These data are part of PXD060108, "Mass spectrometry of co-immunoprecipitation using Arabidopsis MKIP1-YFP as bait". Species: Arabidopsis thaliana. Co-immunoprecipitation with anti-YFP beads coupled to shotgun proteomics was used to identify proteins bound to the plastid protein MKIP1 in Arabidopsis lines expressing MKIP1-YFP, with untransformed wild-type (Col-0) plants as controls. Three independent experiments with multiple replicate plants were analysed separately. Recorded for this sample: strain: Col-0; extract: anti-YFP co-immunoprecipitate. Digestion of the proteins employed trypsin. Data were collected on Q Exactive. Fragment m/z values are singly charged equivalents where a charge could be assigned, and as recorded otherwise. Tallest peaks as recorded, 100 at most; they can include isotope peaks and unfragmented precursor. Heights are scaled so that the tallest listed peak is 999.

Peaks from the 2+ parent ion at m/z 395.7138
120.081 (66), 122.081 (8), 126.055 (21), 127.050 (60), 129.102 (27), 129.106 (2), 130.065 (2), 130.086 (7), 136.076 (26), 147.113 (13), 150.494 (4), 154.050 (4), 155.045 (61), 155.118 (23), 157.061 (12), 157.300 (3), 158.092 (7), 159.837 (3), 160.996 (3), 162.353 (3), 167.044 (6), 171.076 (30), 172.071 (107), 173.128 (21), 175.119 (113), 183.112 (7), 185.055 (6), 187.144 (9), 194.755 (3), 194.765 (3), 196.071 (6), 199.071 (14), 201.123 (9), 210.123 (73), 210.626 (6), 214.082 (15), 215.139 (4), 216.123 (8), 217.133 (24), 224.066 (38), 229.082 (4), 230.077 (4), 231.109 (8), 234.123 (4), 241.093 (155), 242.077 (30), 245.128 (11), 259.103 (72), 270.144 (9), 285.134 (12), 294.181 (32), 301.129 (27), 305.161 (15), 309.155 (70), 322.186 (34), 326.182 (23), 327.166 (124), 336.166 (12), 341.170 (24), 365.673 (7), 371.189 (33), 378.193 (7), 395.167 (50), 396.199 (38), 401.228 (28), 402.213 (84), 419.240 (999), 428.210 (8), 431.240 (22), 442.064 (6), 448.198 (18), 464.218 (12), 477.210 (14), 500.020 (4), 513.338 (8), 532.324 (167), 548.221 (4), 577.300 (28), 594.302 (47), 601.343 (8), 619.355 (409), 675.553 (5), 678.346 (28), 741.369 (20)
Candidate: GNSLPFR
Reliability: 0.99
Chemical formula: C35H55N11O10
Calculated monoisotopic mass: 789.4133 Da
Precursor mass error: -0.4 ppm
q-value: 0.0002
Observed mass: 789.413 Da
Order not shown by the fragments: G1-N2
Peak annotations:
  120.081 imm. F
  155.045 b2-NH3+
  158.092 y1-NH3+
  172.071 b2+
  173.128 internal-SL-CO
  175.119 y1+
  183.112 internal-SL-H2O
  201.123 internal-SL
  217.133 internal-PF-CO
  231.109 a3+
  241.093 b3-H2O+
  242.077 b3-NH3+
  245.128 internal-PF
  259.103 b3+
  305.161 y2-NH3+
  322.186 y2+
  401.228 y3-H2O+
  402.213 y3-NH3+
  419.240 y3+
  532.324 y4+
  601.343 y5-H2O+
  619.355 y5+